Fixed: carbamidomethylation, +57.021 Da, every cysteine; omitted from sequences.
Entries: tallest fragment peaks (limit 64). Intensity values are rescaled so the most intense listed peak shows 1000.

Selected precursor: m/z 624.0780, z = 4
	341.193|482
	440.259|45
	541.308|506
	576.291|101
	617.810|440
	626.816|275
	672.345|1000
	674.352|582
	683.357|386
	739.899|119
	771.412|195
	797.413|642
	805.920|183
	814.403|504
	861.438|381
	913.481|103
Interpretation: SLDRNIDVHTTLIDQVMTVHGK selected as M+1 (medium, 75%); or SLDRNIDIHSTLIDQVMTVHGK selected as M+1 (very low, 15%)
The fragments do not clearly separate these candidates.
Ions assigned, assuming the first:
341.193	y3
440.259	y4
541.308	y5
576.291	b10^2
617.810	b11-18^2
626.816	b11^2
672.345	y6
674.352	y18^3
683.357	b12^2
739.899	b13^2
771.412	y7
797.413	b14^2
814.403	b7
861.438	b15^2

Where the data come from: The sample was sourced from Pseudomonas putida KT2440. Sample details: strain: PaW85 (KT2440 isogenic); material: whole cells; genotype: rluA deletion; medium: M9 glucose + casamino acids; time: mid-log phase. Protease for the digest: trypsin. Run on LTQ Orbitrap XL.